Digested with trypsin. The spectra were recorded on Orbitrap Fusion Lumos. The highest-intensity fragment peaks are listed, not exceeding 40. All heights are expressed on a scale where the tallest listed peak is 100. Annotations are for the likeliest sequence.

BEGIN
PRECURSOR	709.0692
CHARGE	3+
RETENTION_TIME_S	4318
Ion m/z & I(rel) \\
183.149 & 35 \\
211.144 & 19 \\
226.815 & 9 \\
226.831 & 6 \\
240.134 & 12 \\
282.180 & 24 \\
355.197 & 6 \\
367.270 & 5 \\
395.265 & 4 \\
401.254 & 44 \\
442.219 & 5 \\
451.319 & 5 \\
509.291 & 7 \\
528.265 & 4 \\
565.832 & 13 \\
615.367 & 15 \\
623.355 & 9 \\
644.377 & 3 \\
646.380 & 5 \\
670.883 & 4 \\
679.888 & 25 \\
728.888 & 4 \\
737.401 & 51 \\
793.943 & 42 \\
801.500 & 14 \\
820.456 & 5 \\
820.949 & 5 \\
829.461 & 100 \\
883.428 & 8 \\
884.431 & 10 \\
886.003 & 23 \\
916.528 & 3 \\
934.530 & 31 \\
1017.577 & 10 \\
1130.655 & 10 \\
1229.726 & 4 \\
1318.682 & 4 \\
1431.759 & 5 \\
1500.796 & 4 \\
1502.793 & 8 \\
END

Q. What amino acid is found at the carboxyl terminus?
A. The residue is arginine (R).

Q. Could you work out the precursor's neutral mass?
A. With 1.00728 as the proton mass, (m/z − 1.00728) × 3 = 2124.186 Da.

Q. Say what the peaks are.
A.
- y4, 801.500
- y4(2+), 401.254
- y5, 916.528
- y6, 1017.577
- y6(2+), 509.291
- y7, 1130.655
- y7(2+), 565.832
- y8, 1229.726
- y8(2+), 615.367
- y9(2+), 679.888
- y10(2+), 737.401
- y11(2+), 793.943
- y12(2+), 829.461
- y13(2+), 886.003
- y14(2+), 934.530
- y14(3+), 623.355
- b4, 355.197
- y9-H2O(2+), 670.883
- y10-NH3(2+), 728.888
- y12-H2O(2+), 820.456
- y12-NH3(2+), 820.949
- b3-H2O, 240.134
- internal-LP-CO, 183.149
- internal-LP, 211.144
- internal-PIA, 282.180
- internal-LPIA, 395.265

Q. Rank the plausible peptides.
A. GSLPIALDEVITDGHK[TMTpro]R (99%)